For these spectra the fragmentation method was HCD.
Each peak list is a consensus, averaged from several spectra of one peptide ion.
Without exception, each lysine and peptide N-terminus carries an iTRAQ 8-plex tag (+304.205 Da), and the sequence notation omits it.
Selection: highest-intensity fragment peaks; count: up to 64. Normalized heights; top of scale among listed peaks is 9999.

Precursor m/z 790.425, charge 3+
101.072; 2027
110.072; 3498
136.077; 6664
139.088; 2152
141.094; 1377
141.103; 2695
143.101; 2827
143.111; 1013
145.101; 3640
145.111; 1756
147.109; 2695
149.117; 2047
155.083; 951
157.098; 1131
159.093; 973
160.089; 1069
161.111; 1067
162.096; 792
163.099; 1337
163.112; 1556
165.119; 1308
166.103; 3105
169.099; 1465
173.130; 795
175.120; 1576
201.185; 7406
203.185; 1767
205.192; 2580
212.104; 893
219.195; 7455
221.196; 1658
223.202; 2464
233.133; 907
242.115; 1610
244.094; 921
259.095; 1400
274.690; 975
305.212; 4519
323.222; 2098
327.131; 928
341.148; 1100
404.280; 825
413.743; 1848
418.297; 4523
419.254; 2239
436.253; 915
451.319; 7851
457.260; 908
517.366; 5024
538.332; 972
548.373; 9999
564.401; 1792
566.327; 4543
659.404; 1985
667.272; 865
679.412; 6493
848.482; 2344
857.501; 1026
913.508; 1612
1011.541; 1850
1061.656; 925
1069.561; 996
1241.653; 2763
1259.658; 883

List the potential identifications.
NFIFSSSATVYGDQPK
Probability correct: 99%
Could also be: -

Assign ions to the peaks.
{"451.319": "y1", "548.373": "y2", "274.690": "y2^2", "848.482": "y5", "1011.541": "y6", "419.254": "b1", "566.327": "b2", "679.412": "b3", "913.508": "b5", "1259.658": "b9", "659.404": "y3-NH3", "1069.561": "b7-H2O", "1241.653": "b9-H2O", "538.332": "a2", "341.148": "int DQP", "101.072": "Imm-Q", "136.077": "Imm-Y", "305.212": "whole tag"}

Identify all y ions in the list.
y1, y2, y5 and y6.